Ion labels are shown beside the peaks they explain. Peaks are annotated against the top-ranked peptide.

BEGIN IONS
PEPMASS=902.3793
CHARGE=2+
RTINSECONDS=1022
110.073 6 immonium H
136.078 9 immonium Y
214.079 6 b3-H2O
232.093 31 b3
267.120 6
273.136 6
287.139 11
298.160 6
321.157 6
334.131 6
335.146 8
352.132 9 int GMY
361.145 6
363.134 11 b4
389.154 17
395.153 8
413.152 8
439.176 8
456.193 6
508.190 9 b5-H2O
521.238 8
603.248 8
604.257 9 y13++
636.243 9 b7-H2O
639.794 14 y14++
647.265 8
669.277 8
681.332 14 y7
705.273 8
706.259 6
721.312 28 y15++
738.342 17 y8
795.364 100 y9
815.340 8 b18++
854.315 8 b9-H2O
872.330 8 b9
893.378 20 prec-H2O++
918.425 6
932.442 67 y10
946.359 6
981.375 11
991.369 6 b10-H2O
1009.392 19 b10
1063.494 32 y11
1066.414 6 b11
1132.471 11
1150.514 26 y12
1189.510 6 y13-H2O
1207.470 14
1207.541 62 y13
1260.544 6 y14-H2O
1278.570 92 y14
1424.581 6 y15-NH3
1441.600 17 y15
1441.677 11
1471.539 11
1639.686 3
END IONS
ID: SSGMYAGSMHGGAGGYGTR (secure)
Mods: none | Molecular formula: C73H110N24O26S2 | Precursor error: -1.3 ppm | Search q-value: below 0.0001 | From protein: Keratin 91 (krt91, A0A8C1PWD6) | Position in protein: 35-53 | Neutral mass: 1802.744 Da | Residues whose order the peaks leave open: S1-G3, A13-T18

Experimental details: Sample from Cyprinus carpio. Sample conditions: material: skin mucus; treatment: Ichthyophthirius multifiliis exposure by cohabitation; time: 9 days post-exposure; group: exposed 9 days. Peptides were produced with trypsin as the protease. Run on TripleTOF 5600.